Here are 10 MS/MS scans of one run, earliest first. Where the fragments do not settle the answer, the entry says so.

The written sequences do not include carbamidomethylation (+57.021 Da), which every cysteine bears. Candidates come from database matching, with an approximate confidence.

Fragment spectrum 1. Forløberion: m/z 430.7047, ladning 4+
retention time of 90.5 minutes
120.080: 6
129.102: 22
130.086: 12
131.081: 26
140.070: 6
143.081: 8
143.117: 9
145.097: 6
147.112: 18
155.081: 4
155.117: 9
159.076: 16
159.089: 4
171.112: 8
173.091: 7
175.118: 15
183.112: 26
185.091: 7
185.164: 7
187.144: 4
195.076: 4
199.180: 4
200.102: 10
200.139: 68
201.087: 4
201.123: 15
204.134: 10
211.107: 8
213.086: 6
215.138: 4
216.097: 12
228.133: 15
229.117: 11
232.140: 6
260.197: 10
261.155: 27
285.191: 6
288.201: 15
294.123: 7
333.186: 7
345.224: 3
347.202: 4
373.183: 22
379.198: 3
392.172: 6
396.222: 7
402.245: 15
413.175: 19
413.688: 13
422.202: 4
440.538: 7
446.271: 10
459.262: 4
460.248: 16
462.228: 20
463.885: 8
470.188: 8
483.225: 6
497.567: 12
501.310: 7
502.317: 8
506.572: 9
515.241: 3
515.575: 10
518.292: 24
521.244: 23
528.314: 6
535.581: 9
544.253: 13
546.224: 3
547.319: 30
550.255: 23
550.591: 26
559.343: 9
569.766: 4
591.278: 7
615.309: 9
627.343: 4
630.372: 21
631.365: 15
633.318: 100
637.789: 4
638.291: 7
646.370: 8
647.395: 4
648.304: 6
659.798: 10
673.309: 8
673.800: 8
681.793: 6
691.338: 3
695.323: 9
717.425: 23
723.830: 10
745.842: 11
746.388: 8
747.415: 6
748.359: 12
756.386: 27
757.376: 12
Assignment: ASATAHIGETNTPGLGGK with a calcium ion in place of two protons (+37.947 Da) (unlocalised)
ID confidence: very likely
Annotated peaks: y1-H2O 129.102, y1-NH3 130.086, y3²⁺ 131.081, y1 147.112, b2 159.076, y2 204.134, y3 261.155, y14³⁺ 463.885, y15³⁺ 497.567, y16³⁺ 521.244, y6 528.314, b11²⁺ 546.224, y17³⁺ 550.255, y17³⁺+i 550.591, y12²⁺ 591.278, y13²⁺ 659.798, y14²⁺ 695.323, y15²⁺ 745.842

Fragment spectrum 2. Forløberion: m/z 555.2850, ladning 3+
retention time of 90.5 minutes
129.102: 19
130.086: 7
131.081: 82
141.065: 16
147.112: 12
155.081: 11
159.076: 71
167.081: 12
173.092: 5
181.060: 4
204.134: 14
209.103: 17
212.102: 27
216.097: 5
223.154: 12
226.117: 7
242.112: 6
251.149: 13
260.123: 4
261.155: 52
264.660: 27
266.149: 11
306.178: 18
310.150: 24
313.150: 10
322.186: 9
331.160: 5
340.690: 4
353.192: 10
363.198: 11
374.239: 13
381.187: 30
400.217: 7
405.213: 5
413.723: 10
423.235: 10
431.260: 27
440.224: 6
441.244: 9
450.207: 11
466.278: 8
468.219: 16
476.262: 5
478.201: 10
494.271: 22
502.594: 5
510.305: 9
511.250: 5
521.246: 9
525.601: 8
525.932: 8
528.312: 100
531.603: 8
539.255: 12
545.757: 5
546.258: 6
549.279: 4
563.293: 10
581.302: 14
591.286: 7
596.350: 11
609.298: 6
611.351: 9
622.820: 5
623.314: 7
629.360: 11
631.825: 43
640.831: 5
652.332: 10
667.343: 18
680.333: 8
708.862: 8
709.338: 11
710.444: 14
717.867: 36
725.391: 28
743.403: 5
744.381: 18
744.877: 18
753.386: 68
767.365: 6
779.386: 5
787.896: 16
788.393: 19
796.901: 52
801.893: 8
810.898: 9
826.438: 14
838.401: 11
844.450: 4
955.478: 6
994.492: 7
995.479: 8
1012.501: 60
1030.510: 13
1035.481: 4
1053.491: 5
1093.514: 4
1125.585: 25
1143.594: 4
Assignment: unknown

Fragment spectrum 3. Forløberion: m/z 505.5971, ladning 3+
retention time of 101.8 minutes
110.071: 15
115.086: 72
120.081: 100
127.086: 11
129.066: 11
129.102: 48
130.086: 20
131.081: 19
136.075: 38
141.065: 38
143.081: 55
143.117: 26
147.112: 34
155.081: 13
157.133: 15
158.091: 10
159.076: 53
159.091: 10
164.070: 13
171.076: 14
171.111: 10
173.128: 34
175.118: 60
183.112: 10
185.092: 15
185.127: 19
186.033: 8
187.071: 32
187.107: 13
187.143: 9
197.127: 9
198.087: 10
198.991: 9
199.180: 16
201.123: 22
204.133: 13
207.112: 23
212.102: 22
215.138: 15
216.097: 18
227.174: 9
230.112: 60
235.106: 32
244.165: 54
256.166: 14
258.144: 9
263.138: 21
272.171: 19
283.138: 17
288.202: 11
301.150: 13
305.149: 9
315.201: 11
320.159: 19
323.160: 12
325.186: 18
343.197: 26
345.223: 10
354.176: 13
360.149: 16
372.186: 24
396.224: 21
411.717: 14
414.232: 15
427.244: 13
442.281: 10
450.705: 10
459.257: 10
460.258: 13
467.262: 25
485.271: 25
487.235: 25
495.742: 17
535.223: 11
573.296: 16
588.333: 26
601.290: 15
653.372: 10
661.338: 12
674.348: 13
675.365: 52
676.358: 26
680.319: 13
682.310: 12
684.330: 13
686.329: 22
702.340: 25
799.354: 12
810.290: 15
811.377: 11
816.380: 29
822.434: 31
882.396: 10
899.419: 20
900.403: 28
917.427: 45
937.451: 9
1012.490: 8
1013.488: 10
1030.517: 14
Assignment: AASAALITNT(fo)NSQPK
ID confidence: likely
Alternatives: AASAALITNTNS(fo)QPK (long shot)
Too few site-determining ions to place the modification firmly.
Annotated peaks (first sequence): a2 115.086, y1-H2O 129.102, y1-NH3 130.086, b2 143.081, y1 147.112, b3-H2O 212.102, b3 230.112, y2 244.165, internal AAL 256.166, b4-H2O 283.138, b4 301.150, internal SAAL 343.197, b5-H2O 354.176, b5 372.186, y8-NH3²⁺ 450.705, y4 459.257, b6-H2O 467.262, b6 485.271, y5 573.296, y6-H2O 684.330, y6 702.340, y7-NH3 799.354, y7 816.380, y8-H2O 899.419, y8-NH3 900.403, y8 917.427, y9-NH3 1013.488, y9 1030.517

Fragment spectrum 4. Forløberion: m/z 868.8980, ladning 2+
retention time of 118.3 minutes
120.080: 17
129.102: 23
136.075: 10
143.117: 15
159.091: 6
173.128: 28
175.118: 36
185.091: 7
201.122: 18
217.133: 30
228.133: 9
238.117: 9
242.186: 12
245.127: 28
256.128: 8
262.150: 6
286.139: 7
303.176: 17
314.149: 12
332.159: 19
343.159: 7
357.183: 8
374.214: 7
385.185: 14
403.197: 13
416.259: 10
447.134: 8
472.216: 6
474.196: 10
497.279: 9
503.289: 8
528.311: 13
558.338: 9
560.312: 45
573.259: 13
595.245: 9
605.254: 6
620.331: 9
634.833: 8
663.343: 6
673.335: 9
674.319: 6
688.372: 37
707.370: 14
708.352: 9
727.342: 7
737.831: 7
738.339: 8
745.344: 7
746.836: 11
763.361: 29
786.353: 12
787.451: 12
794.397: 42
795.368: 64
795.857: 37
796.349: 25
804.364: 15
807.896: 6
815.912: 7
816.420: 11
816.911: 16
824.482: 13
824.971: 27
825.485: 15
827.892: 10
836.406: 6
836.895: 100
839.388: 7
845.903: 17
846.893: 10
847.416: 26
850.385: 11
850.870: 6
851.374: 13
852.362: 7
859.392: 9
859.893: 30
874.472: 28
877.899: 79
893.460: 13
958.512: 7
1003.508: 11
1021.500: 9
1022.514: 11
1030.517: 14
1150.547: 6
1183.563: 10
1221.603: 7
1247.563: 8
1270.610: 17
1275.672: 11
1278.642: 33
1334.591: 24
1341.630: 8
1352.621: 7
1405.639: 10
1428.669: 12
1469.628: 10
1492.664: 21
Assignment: FPSASD(-h2o)M(ox)ESVQGSIQR
ID confidence: very likely
Mods: dehydration on D6 and oxidation on M7 | Calculated mass: 1735.7835 Da
Annotated peaks: F immonium 120.080, y1 175.118, a2 217.133, internal PSA-H2O 238.117, b2 245.127, internal PSA 256.128, y2 303.176, b3-H2O 314.149, b3 332.159, internal PSAS 343.159, b4-H2O 385.185, b4 403.197, y3 416.259, b5-H2O 472.216, y4 503.289, y5 560.312, y6 688.372, y14-H2O²⁺ 737.831, y14-H2O²⁺+i 738.339, y14²⁺ 746.836, y15-CH4SO²⁺ 763.361, y15-H2O²⁺ 786.353, y15²⁺ 795.368, prec-CH4SO²⁺ 836.895, prec-H2O²⁺ 859.893, y8 874.472, y9 1003.508, y10 1150.547, y11-CH4SO 1183.563, y11 1247.563, y12 1334.591, y13-CH4SO 1341.630, y13 1405.639, y14-CH4SO 1428.669, y14 1492.664

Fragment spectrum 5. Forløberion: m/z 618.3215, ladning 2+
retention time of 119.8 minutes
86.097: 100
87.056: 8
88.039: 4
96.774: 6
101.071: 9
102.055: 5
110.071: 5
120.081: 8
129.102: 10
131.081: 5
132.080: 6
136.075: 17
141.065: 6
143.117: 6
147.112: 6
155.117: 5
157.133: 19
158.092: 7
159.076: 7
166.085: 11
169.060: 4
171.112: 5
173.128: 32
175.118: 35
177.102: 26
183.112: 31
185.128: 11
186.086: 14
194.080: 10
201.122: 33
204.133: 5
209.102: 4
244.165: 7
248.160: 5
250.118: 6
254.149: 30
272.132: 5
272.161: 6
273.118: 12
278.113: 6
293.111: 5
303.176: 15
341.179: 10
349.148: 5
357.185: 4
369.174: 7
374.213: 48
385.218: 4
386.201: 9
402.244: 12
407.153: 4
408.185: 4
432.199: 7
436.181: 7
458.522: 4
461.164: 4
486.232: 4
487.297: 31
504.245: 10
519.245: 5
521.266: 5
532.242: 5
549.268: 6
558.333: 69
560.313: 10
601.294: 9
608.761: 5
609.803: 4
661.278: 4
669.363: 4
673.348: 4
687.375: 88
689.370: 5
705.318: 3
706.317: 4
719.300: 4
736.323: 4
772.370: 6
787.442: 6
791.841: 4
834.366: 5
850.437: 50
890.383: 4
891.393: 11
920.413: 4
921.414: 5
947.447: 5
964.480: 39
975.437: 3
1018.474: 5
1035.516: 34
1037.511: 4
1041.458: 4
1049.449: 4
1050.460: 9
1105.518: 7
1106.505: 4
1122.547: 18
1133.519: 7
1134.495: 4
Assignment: unidentified

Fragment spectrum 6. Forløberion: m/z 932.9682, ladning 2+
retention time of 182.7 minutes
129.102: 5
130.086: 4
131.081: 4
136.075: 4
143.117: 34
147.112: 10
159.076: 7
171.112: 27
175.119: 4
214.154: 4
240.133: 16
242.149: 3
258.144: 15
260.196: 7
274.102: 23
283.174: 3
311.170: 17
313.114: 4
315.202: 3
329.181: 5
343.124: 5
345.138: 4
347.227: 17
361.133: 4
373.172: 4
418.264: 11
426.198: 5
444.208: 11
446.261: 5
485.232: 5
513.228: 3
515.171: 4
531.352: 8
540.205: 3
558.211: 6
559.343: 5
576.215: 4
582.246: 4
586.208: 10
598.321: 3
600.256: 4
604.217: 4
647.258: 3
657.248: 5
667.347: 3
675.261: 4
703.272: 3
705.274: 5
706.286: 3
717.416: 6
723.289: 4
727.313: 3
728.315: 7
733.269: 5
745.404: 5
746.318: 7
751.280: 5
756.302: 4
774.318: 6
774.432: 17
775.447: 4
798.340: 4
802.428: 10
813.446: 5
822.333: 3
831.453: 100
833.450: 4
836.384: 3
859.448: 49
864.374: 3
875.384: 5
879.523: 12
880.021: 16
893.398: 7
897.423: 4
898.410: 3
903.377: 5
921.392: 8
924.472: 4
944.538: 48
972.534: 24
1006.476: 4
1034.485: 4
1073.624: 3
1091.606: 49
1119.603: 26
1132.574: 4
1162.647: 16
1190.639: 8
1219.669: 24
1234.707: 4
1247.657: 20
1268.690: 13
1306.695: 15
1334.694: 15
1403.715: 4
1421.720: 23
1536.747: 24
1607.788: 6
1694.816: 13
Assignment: AVSADSS(fo)GAFIGGGELASLK
ID confidence: toss-up
Annotated peaks: y1-H2O 129.102, y1-NH3 130.086, internal SA-CO 131.081, a2 143.117, y1 147.112, internal SA 159.076, b2 171.112, b3-H2O 240.133, b3 258.144, y2 260.196, internal SAD 274.102, b4-H2O 311.170, b4 329.181, y3 347.227, internal SADS 361.133, internal VSAD 373.172, y4 418.264, b5-H2O 426.198, b5 444.208, b6-H2O 513.228, y5 531.352, y7 717.416, b9 774.318, y8 774.432, y9-H2O 813.446, y9 831.453, a10 893.398, b10-H2O 903.377, b10 921.392, y10 944.538, y11 1091.606, y12 1162.647, y13 1219.669, y14 1334.694, y15-H2O 1403.715, y15 1421.720, y16 1536.747, y17 1607.788, y18 1694.816

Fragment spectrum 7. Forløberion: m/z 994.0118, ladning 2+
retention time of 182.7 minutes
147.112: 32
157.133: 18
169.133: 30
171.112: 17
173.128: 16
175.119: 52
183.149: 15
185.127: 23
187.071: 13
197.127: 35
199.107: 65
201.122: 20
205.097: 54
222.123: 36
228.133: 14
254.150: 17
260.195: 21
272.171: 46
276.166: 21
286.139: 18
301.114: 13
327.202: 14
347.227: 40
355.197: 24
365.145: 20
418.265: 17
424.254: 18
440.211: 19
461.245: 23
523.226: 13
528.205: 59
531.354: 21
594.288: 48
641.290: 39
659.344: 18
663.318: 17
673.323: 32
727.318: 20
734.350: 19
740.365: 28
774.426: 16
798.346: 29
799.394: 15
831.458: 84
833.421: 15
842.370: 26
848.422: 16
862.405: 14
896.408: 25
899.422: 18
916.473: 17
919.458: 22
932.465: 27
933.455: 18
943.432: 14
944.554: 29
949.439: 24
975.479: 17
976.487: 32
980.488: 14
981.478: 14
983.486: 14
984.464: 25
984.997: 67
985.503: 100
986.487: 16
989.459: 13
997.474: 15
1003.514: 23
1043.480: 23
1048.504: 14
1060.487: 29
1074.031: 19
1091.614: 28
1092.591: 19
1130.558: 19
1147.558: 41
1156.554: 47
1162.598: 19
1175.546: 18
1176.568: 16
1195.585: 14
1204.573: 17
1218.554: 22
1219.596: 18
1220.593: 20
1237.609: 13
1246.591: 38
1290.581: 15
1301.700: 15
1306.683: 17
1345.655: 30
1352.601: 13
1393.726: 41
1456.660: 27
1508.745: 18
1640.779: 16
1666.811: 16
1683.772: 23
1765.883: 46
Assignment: unidentified

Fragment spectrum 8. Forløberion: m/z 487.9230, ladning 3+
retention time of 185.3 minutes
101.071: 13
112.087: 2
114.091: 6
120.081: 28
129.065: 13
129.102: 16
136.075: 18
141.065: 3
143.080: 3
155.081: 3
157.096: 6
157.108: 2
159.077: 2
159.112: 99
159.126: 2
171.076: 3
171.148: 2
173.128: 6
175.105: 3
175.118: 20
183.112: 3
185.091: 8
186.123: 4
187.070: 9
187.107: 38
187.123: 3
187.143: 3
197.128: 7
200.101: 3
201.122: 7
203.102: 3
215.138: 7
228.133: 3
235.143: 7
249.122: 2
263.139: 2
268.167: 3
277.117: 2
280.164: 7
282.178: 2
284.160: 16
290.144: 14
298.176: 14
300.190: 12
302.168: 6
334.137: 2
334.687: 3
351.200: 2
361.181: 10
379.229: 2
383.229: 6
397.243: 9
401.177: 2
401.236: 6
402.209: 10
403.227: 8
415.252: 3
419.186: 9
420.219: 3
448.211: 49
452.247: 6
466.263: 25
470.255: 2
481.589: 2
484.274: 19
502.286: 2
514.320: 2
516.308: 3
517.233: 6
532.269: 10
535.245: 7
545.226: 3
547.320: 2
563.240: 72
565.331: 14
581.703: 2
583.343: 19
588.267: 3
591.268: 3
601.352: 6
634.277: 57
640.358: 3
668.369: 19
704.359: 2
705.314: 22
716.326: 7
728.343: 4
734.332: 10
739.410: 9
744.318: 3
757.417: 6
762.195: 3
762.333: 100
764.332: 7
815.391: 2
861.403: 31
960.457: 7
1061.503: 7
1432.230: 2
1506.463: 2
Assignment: SVITTVVGAADSAS(fo)R
ID confidence: very likely
Mods: formylation on S14 | Calculated mass: 1460.7471 Da
Annotated peaks: internal GA-CO 101.071, R-NH3 immonium 112.087, internal GA 129.065, internal VG-CO 129.102, internal SA-H2O 141.065, internal AA 143.080, internal VG 157.096, y1-H2O 157.108, internal SA 159.077, a2 159.112, internal TV-CO 173.128, internal TT-CO 175.105, y1 175.118, internal TV-H2O 183.112, internal TT-H2O 185.091, internal AD 187.070, b2 187.107, internal IT-CO 187.143, internal IT-H2O 197.128, internal GAA 200.101, internal TV 201.122, internal TT 203.102, internal IT 215.138, internal VGA 228.133, b3-H2O 282.178, internal TTV-H2O 284.160, y2 290.144, b3 300.190, internal TTV 302.168, y3 361.181, b4-H2O 383.229, b4 401.236, internal VITT 415.252, y4 448.211, b5-H2O 484.274, b5 502.286, y5-H2O 545.226, y5 563.240, b6-H2O 583.343, b6 601.352, y6 634.277, y7 705.314, y8-H2O 744.318, y8 762.333, y9 861.403

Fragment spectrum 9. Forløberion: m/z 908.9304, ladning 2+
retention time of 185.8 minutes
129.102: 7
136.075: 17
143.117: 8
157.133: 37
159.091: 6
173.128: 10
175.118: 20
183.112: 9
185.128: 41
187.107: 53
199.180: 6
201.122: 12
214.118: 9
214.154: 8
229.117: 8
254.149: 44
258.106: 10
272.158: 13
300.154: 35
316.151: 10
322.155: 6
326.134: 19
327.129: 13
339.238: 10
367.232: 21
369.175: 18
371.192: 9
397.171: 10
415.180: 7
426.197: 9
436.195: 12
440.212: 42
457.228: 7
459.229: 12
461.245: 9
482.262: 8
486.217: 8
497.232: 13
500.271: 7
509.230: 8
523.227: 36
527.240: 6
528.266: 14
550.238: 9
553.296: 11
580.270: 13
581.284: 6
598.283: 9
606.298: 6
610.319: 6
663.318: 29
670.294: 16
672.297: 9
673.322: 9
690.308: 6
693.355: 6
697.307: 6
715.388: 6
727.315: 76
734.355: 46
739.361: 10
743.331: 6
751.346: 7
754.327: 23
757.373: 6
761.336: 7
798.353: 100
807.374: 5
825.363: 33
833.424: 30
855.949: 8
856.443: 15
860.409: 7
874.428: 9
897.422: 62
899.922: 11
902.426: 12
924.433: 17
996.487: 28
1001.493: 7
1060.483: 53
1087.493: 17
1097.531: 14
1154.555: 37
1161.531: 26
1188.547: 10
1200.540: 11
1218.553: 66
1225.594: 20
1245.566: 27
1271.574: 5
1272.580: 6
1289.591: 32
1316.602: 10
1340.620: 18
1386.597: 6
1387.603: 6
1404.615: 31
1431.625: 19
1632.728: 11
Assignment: ALS(fo)IDAGTYVAGFSNM(ox)R
ID confidence: toss-up
Annotated peaks: Y immonium 136.075, a2 157.133, y1 175.118, b2 185.128, internal LS(fo)-CO 201.122, internal LS(fo) 229.117, a3 272.158, b3 300.154, y2 322.155, internal S(fo)IDA 415.180, y3 436.195, y8-H2O²⁺ 440.212, internal LS(fo)ID 457.228, y4-CH4SO 459.229, a5 500.271, y4 523.227, b5 528.266, b6-H2O 581.284, y5-CH4SO 606.298, y6-CH4SO 663.318, y5 670.294, y6 727.315, y7-CH4SO 734.355, b8-H2O 739.361, b8 757.373, y7 798.353, y8-CH4SO 833.424, y8 897.422, prec-H2O²⁺ 899.922, b9-H2O 902.426, y9-CH4SO 996.487, b10-H2O 1001.493, y9 1060.483, y10-CH4SO 1097.531, y11-CH4SO 1154.555, y10 1161.531, y11-H2O 1200.540, y11 1218.553, y12-CH4SO 1225.594, y12-H2O 1271.574, y12-H2O+i 1272.580, y12 1289.591, y13-CH4SO 1340.620, y13-H2O 1386.597, y13-H2O+i 1387.603, y13 1404.615, y15 1632.728

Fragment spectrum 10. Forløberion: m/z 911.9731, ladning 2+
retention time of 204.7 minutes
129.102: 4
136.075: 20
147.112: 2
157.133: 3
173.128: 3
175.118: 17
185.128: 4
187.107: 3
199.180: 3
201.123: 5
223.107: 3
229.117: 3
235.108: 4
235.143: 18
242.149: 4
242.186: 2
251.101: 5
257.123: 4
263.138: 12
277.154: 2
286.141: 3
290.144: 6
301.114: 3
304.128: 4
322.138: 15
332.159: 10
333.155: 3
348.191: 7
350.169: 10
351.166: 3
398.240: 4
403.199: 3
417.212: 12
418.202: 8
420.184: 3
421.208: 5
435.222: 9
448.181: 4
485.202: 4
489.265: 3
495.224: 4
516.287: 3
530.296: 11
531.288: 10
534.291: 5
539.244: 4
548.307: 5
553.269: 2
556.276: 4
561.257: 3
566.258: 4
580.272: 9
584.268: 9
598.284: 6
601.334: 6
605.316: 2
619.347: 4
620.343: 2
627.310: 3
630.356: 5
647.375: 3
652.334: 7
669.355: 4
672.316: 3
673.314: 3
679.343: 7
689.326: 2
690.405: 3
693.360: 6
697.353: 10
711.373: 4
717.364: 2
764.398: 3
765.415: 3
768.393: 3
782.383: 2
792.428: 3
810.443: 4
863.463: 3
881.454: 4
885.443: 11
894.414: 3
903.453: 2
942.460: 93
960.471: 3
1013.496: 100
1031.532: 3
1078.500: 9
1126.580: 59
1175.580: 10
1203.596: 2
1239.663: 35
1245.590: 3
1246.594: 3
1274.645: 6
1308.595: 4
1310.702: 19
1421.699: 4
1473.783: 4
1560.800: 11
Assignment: YVSYALLAGD(-h2o)ASVLQDR
ID confidence: toss-up
Alternatives: YVSYALLAGDAS(-h2o)VLQDR (long shot)
Too few site-determining ions to place the modification firmly.
Annotated peaks (first sequence): Y immonium 136.075, internal AL-CO 157.133, y1 175.118, internal AL 185.128, internal VS 187.107, internal SY-CO 223.107, internal YA 235.108, a2 235.143, internal LQ 242.149, internal SY 251.101, b2 263.138, y2 290.144, internal SYA-H2O 304.128, internal SYA 322.138, b3-H2O 332.159, internal YAL 348.191, b3 350.169, y3 418.202, internal VSYA 421.208, internal SYAL 435.222, b4-H2O 495.224, y4 531.288, a5 556.276, b5-H2O 566.258, b5 584.268, y12²⁺ 620.343, y5 630.356, a6 669.355, b6-H2O 679.343, b6 697.353, b7-H2O 792.428, b7 810.443, b8-H2O 863.463, y8 885.443, prec-NH3²⁺ 903.453, y9 942.460, y10 1013.496, y11 1126.580, b12-H2O 1175.580, y12 1239.663, b13-H2O 1274.645, y13 1310.702, y14 1473.783, y15 1560.800

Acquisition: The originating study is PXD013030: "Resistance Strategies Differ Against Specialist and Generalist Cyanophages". Recorded for this sample: organism: Synechococcus; treatment: cyanophage infection. Digestion was done with trypsin. Tandem mass spectra were obtained on Q Exactive by means of HCD fragmentation.